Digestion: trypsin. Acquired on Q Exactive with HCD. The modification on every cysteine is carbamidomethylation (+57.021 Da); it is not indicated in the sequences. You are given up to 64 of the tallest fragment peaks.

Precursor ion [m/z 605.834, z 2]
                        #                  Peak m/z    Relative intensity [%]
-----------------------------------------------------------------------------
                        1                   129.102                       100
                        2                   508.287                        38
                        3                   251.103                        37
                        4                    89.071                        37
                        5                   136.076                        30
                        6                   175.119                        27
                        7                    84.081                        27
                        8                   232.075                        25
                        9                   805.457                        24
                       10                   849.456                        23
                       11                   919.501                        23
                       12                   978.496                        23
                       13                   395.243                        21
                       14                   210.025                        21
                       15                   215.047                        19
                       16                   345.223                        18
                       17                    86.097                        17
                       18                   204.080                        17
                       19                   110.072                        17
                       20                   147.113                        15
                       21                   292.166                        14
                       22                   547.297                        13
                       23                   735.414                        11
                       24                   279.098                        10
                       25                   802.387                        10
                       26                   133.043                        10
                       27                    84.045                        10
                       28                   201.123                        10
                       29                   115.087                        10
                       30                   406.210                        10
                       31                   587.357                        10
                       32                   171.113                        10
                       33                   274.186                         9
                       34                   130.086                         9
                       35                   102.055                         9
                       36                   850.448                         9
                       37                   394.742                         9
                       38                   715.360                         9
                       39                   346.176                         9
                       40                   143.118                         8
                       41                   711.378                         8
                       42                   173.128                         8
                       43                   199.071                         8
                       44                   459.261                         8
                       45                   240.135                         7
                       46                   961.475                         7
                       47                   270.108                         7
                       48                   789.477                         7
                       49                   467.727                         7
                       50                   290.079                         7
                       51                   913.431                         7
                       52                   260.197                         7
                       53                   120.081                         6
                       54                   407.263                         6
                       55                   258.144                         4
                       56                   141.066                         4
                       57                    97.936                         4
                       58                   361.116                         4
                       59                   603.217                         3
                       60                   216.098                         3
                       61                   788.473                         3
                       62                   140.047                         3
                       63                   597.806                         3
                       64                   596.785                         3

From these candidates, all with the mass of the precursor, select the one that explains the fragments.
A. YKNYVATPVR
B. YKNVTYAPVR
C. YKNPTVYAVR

C, namely YKNPTVYAVR. Matched fragment ions of the b and y series: 6 for A, 6 for B and 8 for C.

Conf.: very strong
Marked peaks:
- 84.081: imm. K-NH3
- 136.076: imm. Y
- 175.119: y1
- 274.186: y2
- 292.166: b2
- 345.223: y3
- 406.210: b3
- 508.287: y4
- 805.457: y7
- 919.501: y8